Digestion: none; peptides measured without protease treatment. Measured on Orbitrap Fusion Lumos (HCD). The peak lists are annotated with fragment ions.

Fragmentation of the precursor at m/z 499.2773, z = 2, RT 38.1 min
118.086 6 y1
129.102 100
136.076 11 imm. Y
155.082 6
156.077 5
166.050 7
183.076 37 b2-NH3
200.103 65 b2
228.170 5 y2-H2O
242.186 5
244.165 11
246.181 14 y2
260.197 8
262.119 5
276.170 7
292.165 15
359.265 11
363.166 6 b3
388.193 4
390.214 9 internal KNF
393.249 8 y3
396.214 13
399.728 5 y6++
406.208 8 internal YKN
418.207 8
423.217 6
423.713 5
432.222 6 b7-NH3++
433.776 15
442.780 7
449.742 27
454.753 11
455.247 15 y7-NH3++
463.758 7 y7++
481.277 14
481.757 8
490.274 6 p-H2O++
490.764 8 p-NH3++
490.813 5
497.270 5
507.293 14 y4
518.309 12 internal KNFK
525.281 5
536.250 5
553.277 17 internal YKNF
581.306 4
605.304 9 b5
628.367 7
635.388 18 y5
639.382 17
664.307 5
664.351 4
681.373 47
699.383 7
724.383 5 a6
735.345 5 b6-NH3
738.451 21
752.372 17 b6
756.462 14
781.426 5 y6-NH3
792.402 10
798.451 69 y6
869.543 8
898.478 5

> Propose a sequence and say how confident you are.
AQYKNFKV
Match probability: 0.99
Probably mixed in: KLKGPDVKL, charge 2, m/z 499.32; its peaks: b2 (242.186); y2 (260.197); y3 (359.265); y6 (628.367); b6 (639.382); b7 (738.451); y7 (756.462); y8 (869.543)